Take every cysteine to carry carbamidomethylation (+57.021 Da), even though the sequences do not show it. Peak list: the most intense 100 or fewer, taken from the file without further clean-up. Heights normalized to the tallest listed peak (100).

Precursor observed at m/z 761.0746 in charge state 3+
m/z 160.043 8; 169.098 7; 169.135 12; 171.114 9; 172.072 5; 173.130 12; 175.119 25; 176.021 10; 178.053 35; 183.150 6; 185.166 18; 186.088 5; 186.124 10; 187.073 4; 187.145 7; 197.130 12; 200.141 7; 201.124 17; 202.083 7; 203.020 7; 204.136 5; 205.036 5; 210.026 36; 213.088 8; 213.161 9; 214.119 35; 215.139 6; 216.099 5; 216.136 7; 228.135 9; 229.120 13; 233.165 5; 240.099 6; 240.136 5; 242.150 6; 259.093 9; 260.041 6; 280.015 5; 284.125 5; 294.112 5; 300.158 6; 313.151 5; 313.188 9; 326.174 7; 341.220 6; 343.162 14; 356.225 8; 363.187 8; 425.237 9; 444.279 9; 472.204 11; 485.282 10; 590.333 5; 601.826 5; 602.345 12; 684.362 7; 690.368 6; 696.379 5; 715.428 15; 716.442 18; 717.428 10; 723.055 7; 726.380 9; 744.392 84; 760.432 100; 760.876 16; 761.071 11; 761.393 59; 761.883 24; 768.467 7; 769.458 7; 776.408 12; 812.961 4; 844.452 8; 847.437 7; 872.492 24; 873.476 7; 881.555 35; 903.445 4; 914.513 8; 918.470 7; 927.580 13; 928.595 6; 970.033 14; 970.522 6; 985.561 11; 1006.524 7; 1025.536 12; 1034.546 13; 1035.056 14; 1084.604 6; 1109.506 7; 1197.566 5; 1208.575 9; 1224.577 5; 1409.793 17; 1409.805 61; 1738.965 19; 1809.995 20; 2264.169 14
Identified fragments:
363.187: y(3) +SEK
744.392: y(7)
872.492: y(8) +K
985.561: y(9) +I
1409.805: y(13)
769.458: y(14) 2+ +K
812.961: y(15) 2+ +S
1738.965: y(16) +N
1809.995: y(17) +A
970.033: y(18) 2+ +E
1034.546: y(19) 2+ +E
723.055: y(20) 3+ +V
214.119: b(2) +(carb)-AV
343.162: b(3) +E
472.204: b(4) +E
1197.566: b(11)
726.380: y(7)-H2O
1025.536: y(19)-H2O 2+
186.124: a(2)
761.071: precursor 3+
313.188: int(SKP)
326.174: int(PVE)
425.237: int(PVEV)
1035.056: y(19) 2+ M+1
Match: (carb)-AVEEANSKPVEVIKPNGLSEK
Reliability: strong, 85%
Modifications: carbamylation on the N-terminus | Monoisotopic mass: 2280.1961 Da | Precursor mass error: +2.6 ppm | Explained intensity: 32% | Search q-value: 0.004 | From protein: Endoplasmic reticulum transmembrane helix translocase (SPF1, P39986) | Residues: 909-929 | Organism: Saccharomyces cerevisiae | Precursor neutral mass: 2280.202 Da | Order not shown by the fragments: P9-E11, P15-L18, S19-K21

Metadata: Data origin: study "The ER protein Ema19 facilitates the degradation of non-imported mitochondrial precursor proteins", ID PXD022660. The study covers Chlamydomonas reinhardtii and Saccharomyces cerevisiae. The study asks how the ER membrane protein Ema19 affects the fate of mitochondrial precursor proteins that fail to be imported in yeast. The sample: material: cell lysate; medium: full medium with 2% glucose; extract: GFP-Trap co-immunoprecipitation, on-bead tryptic digest. Proteolysis: trypsin. MS used: Q Exactive HF. Where isotope peaks gave a fragment's charge, it was converted to its singly charged m/z.